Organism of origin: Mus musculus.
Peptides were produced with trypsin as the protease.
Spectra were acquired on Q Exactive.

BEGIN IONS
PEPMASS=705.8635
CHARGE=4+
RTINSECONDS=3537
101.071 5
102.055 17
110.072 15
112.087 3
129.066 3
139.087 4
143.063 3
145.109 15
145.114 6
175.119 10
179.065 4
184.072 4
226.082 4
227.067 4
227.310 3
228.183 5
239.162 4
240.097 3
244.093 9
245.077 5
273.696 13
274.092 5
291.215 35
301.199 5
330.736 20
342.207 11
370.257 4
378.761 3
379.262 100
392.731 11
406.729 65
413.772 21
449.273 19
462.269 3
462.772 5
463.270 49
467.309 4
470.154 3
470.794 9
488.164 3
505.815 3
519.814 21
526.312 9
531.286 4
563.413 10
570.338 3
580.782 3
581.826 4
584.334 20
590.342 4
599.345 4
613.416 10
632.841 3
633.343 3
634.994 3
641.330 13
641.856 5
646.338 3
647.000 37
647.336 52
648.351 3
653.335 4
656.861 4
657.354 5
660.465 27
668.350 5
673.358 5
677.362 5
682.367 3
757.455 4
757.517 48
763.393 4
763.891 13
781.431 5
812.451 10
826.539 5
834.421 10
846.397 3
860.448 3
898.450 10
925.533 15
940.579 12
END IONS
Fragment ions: [(291.215, "y1 +K(+144.10)"), (563.413, "y2 +K(+144.10)"), (660.465, "y3 +P"), (330.736, "y3^2+"), (757.517, "y4 +P"), (379.262, "y4^2+"), (342.207, "b3^2+ +(+144.10)-HK(+144.10)E"), (812.451, "b4 +E"), (406.729, "b4^2+"), (925.533, "b5 +L"), (463.270, "b5^2+"), (519.814, "b6^2+ +L"), (584.334, "b7^2+ +E"), (763.393, "b10^2+ +NED"), (273.696, "y2-NH3^2+"), (826.539, "y5-H3PO4"), (413.772, "y5-H3PO4^2+"), (940.579, "y6-H3PO4"), (470.794, "y6-H3PO4^2+"), (599.345, "y8-H3PO4^2+"), (656.861, "y9-H3PO4^2+"), (632.841, "b8-NH3^2+"), (226.082, "int EN-H2O"), (227.067, "int ED-H2O"), (244.093, "int EN"), (245.077, "int ED"), (370.257, "int PK(+144.10)"), (467.309, "int PPK(+144.10)"), (488.164, "int ENED"), (531.286, "int K(+144.10)EE"), (101.071, "Imm-Q"), (102.055, "Imm-E"), (110.072, "Imm-H"), (145.109, "tag ion"), (633.343, "b8-NH3^2+ M+1")]
Best match: (+144.10)-HK(+144.10)EELLENEDEQNS(+79.97)PPK(+144.10)K(+144.10)
How sure: 0.99
Not ruled out: n/a
Molecular formula: C107[13C]12H195N30[15N]4O42P; Share of listed intensity explained: 64%; Bond coverage: 10 of 17; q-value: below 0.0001; Neutral mass: 2819.425 Da; Order not fixed by the main ion series: H1-E3, N8-D10, E11-S14